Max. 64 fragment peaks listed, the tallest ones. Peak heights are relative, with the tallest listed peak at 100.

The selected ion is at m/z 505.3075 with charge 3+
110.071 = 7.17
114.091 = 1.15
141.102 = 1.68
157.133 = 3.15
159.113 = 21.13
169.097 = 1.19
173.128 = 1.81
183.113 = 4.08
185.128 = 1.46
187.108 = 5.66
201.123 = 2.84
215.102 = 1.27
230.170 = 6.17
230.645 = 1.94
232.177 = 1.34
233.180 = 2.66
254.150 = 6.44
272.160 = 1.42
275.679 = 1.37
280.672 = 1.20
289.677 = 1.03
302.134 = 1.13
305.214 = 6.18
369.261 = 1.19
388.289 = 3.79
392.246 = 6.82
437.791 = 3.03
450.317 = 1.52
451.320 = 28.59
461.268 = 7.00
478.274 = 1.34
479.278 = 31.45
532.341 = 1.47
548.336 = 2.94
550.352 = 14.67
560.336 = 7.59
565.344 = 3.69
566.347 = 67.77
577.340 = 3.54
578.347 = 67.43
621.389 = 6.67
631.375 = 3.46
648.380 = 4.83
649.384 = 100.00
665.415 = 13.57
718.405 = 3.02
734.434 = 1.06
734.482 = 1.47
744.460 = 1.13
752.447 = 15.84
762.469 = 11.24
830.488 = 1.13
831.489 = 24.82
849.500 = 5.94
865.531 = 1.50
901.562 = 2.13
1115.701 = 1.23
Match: [TMTpro]-SSVALSVDK[TMTpro] (confident)
PTMs: a TMTpro tag on the N-terminus and a TMTpro tag on K9; Theoretical neutral mass: 1512.9009 Da; Matched intensity: 89%; Bond coverage: 8 of 8; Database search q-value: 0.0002; Order taken from the database: none
Peak annotations: internal AL-CO 157.133 | internal SV-CO 159.113 | internal SV-H2O 169.097 | internal LS-CO 173.128 | internal LS-H2O 183.113 | internal AL 185.128 | internal SV 187.108 | internal LS 201.123 | internal VD 215.102 | internal ALS-H2O 254.150 | internal ALS 272.160 | internal SVD 302.134 | tag ion 305.214 | b1 392.246 | y1 451.320 | b2-H2O 461.268 | b2 479.278 | y2-H2O 548.336 | a3 550.352 | b3-H2O 560.336 | y2 566.347 | b3 578.347 | a4 621.389 | b4-H2O 631.375 | b4 649.384 | y3 665.415 | y4-H2O 734.434 | b5-H2O 744.460 | y4 752.447 | b5 762.469 | b6-H2O 831.489 | b6 849.500 | y5 865.531

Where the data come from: The analysed material came from Rattus norvegicus. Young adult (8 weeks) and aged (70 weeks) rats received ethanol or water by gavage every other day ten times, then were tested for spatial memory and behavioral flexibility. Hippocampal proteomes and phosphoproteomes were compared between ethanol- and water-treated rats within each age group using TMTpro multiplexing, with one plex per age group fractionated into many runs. Sample details: material: hippocampus; time: young adult (8 weeks old at start); tmt mix: ethanol gavage and water gavage rats; fraction: 6. The proteins underwent trypsin digestion. Measurements were performed with Q Exactive HF as the instrument.